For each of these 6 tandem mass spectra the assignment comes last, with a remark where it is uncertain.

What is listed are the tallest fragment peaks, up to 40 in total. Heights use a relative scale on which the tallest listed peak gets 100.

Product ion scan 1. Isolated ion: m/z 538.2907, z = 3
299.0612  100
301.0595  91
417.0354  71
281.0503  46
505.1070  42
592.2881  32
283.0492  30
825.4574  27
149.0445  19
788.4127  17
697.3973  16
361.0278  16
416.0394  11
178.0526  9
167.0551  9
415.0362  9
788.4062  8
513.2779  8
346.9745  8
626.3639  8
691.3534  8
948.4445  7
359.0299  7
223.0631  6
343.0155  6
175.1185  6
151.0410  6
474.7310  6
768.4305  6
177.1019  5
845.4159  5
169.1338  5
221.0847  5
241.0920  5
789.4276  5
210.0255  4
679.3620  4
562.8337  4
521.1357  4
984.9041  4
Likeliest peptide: RLQDLAAGPVGSLC(cam)R, probability 99%
Calculated mass: 1611.8515 Da | Order not shown by the fragments: R1-D4, G11-C14
Matched peaks:
299.0612  100 = n/a
301.0595  91 = n/a
417.0354  71 = n/a
281.0503  46 = n/a
505.1070  42 = n/a
592.2881  32 = y5
283.0492  30 = n/a
825.4574  27 = b8
149.0445  19 = n/a
788.4127  17 = n/a
697.3973  16 = b6
361.0278  16 = n/a
416.0394  11 = n/a
178.0526  9 = n/a
167.0551  9 = n/a
415.0362  9 = n/a
788.4062  8 = y7
513.2779  8 = b4
346.9745  8 = n/a
626.3639  8 = b5
691.3534  8 = y6
948.4445  7 = n/a
359.0299  7 = n/a
223.0631  6 = n/a
343.0155  6 = n/a
175.1185  6 = y1
151.0410  6 = n/a
474.7310  6 = n/a
768.4305  6 = b7
177.1019  5 = n/a
845.4159  5 = y8
169.1338  5 = n/a
221.0847  5 = n/a
241.0920  5 = n/a
789.4276  5 = n/a
210.0255  4 = n/a
679.3620  4 = n/a
562.8337  4 = n/a
521.1357  4 = n/a
984.9041  4 = n/a

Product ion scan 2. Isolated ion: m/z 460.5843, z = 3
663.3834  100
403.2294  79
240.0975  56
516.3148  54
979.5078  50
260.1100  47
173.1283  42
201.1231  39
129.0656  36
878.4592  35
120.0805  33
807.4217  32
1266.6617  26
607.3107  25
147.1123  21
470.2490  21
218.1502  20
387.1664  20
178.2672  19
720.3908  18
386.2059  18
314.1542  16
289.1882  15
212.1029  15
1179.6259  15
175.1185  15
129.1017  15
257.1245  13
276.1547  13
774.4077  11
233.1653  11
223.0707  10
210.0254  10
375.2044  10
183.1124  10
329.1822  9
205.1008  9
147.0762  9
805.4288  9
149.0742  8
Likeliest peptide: ISSLTASLHAHSR, probability 99%
Calculated mass: 1378.7317 Da | Order not shown by the fragments: S3-L4, A10-S12
Matched peaks:
663.3834  100 = n/a
403.2294  79 = n/a
240.0975  56 = n/a
516.3148  54 = n/a
979.5078  50 = y9
260.1100  47 = n/a
173.1283  42 = a2
201.1231  39 = b2
129.0656  36 = n/a
878.4592  35 = y8
120.0805  33 = n/a
807.4217  32 = y7
1266.6617  26 = y12
607.3107  25 = y5
147.1123  21 = n/a
470.2490  21 = y4
218.1502  20 = n/a
387.1664  20 = n/a
178.2672  19 = n/a
720.3908  18 = y6
386.2059  18 = n/a
314.1542  16 = n/a
289.1882  15 = n/a
212.1029  15 = n/a
1179.6259  15 = y11
175.1185  15 = y1
129.1017  15 = n/a
257.1245  13 = n/a
276.1547  13 = n/a
774.4077  11 = n/a
233.1653  11 = n/a
223.0707  10 = n/a
210.0254  10 = n/a
375.2044  10 = n/a
183.1124  10 = b2-H2O
329.1822  9 = n/a
205.1008  9 = n/a
147.0762  9 = n/a
805.4288  9 = n/a
149.0742  8 = n/a

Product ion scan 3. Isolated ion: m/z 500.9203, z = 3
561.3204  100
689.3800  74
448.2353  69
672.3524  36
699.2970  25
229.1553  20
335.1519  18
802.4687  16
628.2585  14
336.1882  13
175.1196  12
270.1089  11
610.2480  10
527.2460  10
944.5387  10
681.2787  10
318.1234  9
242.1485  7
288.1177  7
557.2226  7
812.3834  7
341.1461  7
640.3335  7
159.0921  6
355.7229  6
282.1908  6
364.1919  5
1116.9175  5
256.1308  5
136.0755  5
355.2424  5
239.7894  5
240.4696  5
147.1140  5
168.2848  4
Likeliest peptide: DGPASEAALQLLC(cam)R, probability 99%
Calculated mass: 1499.7402 Da | Order not shown by the fragments: D1-P3, S5-E6
Matched peaks:
561.3204  100 = y4
689.3800  74 = y5
448.2353  69 = y3
672.3524  36 = y5-NH3
699.2970  25 = b8
229.1553  20 = n/a
335.1519  18 = y2
802.4687  16 = y6
628.2585  14 = b7
336.1882  13 = n/a
175.1196  12 = y1
270.1089  11 = b3
610.2480  10 = b7-H2O
527.2460  10 = internal-PASEAA
944.5387  10 = y8
681.2787  10 = n/a
318.1234  9 = y2-NH3
242.1485  7 = n/a
288.1177  7 = internal-ASE
557.2226  7 = b6
812.3834  7 = b9
341.1461  7 = b4
640.3335  7 = n/a
159.0921  6 = n/a
355.7229  6 = n/a
282.1908  6 = n/a
364.1919  5 = n/a
1116.9175  5 = n/a
256.1308  5 = internal-PAS
136.0755  5 = n/a
355.2424  5 = n/a
239.7894  5 = n/a
240.4696  5 = n/a
147.1140  5 = n/a
168.2848  4 = n/a

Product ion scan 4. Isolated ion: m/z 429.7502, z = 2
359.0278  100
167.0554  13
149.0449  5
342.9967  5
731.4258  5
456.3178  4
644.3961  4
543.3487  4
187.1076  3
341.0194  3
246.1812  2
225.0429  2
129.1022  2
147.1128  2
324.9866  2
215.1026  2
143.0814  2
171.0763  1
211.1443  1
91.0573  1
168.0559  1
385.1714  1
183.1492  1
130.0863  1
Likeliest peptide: DVTLSPVK, probability 80% or DVTSLPVK, probability 10%
Matched peaks, assuming the first:
359.0278  100 = n/a
167.0554  13 = n/a
149.0449  5 = n/a
342.9967  5 = n/a
731.4258  5 = n/a
456.3178  4 = n/a
644.3961  4 = y6
543.3487  4 = y5
187.1076  3 = a2
341.0194  3 = n/a
246.1812  2 = y2
225.0429  2 = n/a
129.1022  2 = y1-H2O
147.1128  2 = y1
324.9866  2 = n/a
215.1026  2 = b2
143.0814  2 = n/a
171.0763  1 = n/a
211.1443  1 = n/a
91.0573  1 = n/a
168.0559  1 = n/a
385.1714  1 = n/a
183.1492  1 = n/a
130.0863  1 = y1-NH3

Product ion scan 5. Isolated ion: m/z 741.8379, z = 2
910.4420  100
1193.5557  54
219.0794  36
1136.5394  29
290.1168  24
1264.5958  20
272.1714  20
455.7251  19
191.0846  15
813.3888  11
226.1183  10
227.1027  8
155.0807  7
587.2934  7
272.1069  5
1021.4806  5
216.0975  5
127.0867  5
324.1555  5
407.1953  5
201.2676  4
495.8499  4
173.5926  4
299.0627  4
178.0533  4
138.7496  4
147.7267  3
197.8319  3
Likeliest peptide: M(ox)AAGPEPPEWEPR, probability 99%
Calculated mass: 1481.6609 Da | Order not shown by the fragments: M1-A2, P5-E6, P8-E9, W10-E11, P12-R13
Matched peaks:
910.4420  100 = y7
1193.5557  54 = y10
219.0794  36 = b2
1136.5394  29 = y9
290.1168  24 = b3
1264.5958  20 = y11
272.1714  20 = y2
455.7251  19 = y7++
191.0846  15 = a2
813.3888  11 = y6
226.1183  10 = b3-CH4SO
227.1027  8 = internal-PE
155.0807  7 = b2-CH4SO
587.2934  7 = y4
272.1069  5 = b3-H2O
1021.4806  5 = y8-H2O
216.0975  5 = n/a
127.0867  5 = n/a
324.1555  5 = internal-PEP
407.1953  5 = y6++
201.2676  4 = n/a
495.8499  4 = n/a
173.5926  4 = n/a
299.0627  4 = n/a
178.0533  4 = n/a
138.7496  4 = n/a
147.7267  3 = n/a
197.8319  3 = n/a

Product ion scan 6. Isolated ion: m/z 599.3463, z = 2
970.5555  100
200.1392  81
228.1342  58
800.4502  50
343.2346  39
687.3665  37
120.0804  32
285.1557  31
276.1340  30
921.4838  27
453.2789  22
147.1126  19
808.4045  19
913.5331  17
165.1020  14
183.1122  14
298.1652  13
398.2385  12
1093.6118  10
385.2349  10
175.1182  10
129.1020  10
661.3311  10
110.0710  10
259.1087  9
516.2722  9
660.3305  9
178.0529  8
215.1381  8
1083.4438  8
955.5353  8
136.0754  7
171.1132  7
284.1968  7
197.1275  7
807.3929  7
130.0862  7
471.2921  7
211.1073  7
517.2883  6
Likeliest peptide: no reliable match

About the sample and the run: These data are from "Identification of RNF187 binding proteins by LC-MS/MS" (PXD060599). Sample origin: Homo sapiens. The peptides result from digestion with trypsin. Acquired on Orbitrap Fusion Lumos. Fragment peaks have been charge-reduced to 1+ wherever their charge could be determined.